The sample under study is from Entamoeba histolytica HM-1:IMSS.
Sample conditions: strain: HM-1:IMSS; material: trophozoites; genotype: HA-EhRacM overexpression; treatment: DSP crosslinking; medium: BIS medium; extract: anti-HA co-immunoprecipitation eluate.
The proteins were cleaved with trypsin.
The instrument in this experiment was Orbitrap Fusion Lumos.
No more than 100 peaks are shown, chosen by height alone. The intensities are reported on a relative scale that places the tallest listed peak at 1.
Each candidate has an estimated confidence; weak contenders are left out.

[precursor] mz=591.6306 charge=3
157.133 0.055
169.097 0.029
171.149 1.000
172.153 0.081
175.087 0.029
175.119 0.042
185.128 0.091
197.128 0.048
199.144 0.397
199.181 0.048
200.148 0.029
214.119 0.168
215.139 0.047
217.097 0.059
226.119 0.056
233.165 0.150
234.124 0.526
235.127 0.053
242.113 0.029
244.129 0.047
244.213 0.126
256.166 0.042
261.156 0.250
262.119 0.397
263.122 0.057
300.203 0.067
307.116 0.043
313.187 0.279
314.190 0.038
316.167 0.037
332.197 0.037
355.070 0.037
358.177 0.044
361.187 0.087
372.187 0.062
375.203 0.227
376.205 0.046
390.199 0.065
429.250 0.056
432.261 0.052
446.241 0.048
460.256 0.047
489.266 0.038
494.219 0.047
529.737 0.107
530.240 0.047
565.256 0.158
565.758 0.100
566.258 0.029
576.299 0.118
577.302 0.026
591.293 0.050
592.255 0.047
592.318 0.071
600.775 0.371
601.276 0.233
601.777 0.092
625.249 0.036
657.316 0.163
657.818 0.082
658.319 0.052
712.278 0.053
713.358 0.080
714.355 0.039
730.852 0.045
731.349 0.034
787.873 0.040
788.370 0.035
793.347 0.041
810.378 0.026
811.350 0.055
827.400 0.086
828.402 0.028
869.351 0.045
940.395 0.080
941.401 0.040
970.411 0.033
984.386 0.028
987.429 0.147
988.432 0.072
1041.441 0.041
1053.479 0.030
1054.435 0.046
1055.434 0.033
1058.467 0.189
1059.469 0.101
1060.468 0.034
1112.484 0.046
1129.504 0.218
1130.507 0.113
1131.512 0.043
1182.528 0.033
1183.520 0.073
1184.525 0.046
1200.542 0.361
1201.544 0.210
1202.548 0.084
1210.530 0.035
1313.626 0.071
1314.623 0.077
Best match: VVNFIAAAC(+57.02)NHSVENK (prob. 0.99)
PTMs: carbamidomethylation on C9; Calculated monoisotopic mass: 1771.8676 Da; Precursor error: +1.4 ppm; Share of listed intensity explained: 83%; Cleavages seen: 13 of 15; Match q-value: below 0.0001; Protein match: Uncharacterized protein (EHI_068510, C4LU42); Neutral mass: 1771.870 Da; Order not fixed by the main ion series: N15-K16
Ions assigned: 157.133 is IA-CO internal, 171.149 is a2, 172.153 is a2 M+1, 185.128 is IA internal, 199.144 is b2, 200.148 is b2 M+1, 214.119 is VN internal, 234.124 is NF-CO internal, 235.127 is NF-CO internal M+1, 244.129 is y2-NH3, 256.166 is IAA internal, 261.156 is y2, 262.119 is NF internal, 263.122 is NF internal M+1, 313.187 is b3, 314.190 is b3 M+1, 332.197 is FIA internal, 361.187 is VNF internal, 372.187 is y3-H2O, 375.203 is NFI internal, 376.205 is NFI internal M+1, 390.199 is y3, 432.261 is a4, 446.241 is NFIA internal, 460.256 is b4, 489.266 is y4, 494.219 is y8++, 529.737 is y9++, 530.240 is y9++ M+1, 565.256 is y10++, 565.758 is y10++ M+1, 566.258 is y10++ M+2, 576.299 is y5, 577.302 is y5 M+1, 600.775 is y11++, 601.276 is y11++ M+1, 601.777 is y11++ M+2, 657.316 is y12++, 657.818 is y12++ M+1, 658.319 is y12++ M+2, 713.358 is y6, 714.355 is y6 M+1, 730.852 is y13++, 731.349 is y13++ M+1, 787.873 is y14++, 788.370 is y14++ M+1, 810.378 is y7-NH3, 827.400 is y7, 828.402 is y7 M+1, 970.411 is y8-NH3, 987.429 is y8, 988.432 is y8 M+1, 1041.441 is y9-NH3, 1058.467 is y9, 1059.469 is y9 M+1, 1060.468 is y9 M+2, 1112.484 is y10-NH3, 1129.504 is y10, 1130.507 is y10 M+1, 1131.512 is y10 M+2, 1182.528 is y11-H2O, 1183.520 is y11-NH3, 1184.525 is y11-NH3 M+1, 1200.542 is y11, 1201.544 is y11 M+1, 1202.548 is y11 M+2, 1313.626 is y12, 1314.623 is y12 M+1